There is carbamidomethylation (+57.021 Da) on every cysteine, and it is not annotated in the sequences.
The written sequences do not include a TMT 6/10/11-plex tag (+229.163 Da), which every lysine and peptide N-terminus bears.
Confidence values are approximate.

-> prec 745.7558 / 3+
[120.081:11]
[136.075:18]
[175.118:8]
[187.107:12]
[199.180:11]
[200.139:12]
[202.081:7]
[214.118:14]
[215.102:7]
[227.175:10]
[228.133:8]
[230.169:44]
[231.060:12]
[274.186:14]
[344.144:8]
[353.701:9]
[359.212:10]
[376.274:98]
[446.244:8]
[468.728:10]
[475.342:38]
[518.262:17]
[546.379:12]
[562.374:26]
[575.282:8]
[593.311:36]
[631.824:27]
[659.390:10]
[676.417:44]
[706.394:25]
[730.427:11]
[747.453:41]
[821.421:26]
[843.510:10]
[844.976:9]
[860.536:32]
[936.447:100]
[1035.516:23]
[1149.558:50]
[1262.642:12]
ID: ESFLDDVNLILANSVK
Confidence: 0.99
Modified residues: only the fixed ones; Formula: C95[13C]8H169N21[15N]2O31; Calculated monoisotopic mass: 2234.2564 Da; Intensity explained: 85%; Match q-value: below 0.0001; From protein: Transcription initiation factor TFIID subunit 1 (Taf1, Q80UV9); Protein positions: 1587-1602; Protein's organism: Mus musculus; Neutral mass: 2234.246 Da
Ions assigned: 120.08 = imm. F, 187.11 = int. SV, 199.18 = int. LI-CO, 200.14 = int. NL-CO, 202.08 = int. NS, 214.12 = int. VN, 215.10 = int. DV, 227.18 = int. LI, 228.13 = int. NL, 230.17 = intact tag, 231.06 = int. DD, 344.14 = int. LDD, 359.21 = b1, 376.27 = y1, 446.24 = b2, 475.34 = y2, 562.37 = y3, 593.31 = b3, 659.39 = y4-NH3, 676.42 = y4, 706.39 = b4, 730.43 = y5-NH3, 747.45 = y5, 821.42 = b5, 843.51 = y6-NH3, 860.54 = y6, 936.45 = b6, 1035.52 = b7, 1149.56 = b8, 1262.64 = b9

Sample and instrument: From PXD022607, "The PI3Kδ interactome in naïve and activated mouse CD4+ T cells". Species of origin: Mus musculus. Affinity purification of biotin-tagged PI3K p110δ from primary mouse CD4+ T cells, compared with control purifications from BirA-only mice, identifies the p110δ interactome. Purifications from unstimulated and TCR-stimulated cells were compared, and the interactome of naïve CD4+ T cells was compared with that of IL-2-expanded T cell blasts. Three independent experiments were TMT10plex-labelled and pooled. Sample details: material: CD4+ T cell blasts; extract: streptavidin affinity purification; mixed: p110δ-AviTag vs control pull-down, unstimulated vs TCR-stimulated. The protein sample was treated with trypsin for digestion. Instrument: Q Exactive Plus; fragmentation: HCD.